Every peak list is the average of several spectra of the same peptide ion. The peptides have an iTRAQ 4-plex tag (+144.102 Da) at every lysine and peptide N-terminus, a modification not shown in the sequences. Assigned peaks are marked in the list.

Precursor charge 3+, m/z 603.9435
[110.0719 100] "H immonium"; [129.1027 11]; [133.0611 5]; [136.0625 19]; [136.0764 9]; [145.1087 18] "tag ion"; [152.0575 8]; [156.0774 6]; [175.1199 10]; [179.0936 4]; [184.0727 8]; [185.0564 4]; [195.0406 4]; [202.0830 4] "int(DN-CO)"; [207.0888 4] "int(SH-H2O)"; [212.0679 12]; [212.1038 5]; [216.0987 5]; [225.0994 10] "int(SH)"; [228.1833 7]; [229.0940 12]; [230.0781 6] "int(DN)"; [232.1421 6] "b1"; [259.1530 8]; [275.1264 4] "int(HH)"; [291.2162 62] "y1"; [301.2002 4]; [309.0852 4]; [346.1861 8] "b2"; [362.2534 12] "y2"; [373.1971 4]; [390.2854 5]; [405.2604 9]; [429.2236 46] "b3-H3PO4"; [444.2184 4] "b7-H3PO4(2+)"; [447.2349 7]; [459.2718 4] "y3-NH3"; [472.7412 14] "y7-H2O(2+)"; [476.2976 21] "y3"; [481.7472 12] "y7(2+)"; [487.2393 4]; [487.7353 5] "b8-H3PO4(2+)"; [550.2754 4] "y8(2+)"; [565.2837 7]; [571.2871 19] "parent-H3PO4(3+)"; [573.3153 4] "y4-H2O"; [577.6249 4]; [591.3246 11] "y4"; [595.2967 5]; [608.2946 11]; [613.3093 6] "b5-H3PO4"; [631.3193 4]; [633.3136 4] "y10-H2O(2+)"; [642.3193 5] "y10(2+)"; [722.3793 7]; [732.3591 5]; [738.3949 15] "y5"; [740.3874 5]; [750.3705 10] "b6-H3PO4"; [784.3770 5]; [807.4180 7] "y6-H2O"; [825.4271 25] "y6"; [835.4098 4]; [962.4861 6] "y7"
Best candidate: SNT(ph)PSHHSFDNAK (prob. 55%) / SNTPS(ph)HHSFDNAK (prob. 40%)
Too few site-determining ions to place the modification firmly.

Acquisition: The sample is from Plasmodium falciparum. Note that fragmentation was by HCD.